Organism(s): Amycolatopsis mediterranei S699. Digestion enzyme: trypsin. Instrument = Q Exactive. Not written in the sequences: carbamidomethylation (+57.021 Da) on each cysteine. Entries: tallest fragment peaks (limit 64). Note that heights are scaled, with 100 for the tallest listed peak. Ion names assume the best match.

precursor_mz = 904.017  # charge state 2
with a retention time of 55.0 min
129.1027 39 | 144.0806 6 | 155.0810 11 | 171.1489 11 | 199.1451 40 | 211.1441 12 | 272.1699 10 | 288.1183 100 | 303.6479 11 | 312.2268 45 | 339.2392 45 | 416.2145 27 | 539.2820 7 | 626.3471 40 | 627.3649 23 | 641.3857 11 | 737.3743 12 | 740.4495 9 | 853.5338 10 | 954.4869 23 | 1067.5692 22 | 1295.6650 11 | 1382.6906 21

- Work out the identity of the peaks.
  y3 +PGD at 288.1183, y4 +K at 416.2145, y6 +PL at 626.3471, y9 +AEQ at 954.4869, y10 +L at 1067.5692, y12 +DL at 1295.6650, y13 +S at 1382.6906, b2 +VV at 199.1451, b3 +L at 312.2268, b6 +LSD at 627.3649, b7 +L at 740.4495, b8 +L at 853.5338, y7-NH3 at 737.3743, a2 at 171.1489, PG internal at 155.0810, PL internal at 211.1441, PLK internal at 339.2392

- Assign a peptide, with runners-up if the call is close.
    VVLLSDLLAEQPLKPGD (confidence 99%)

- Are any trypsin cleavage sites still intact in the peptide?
  No missed cleavages.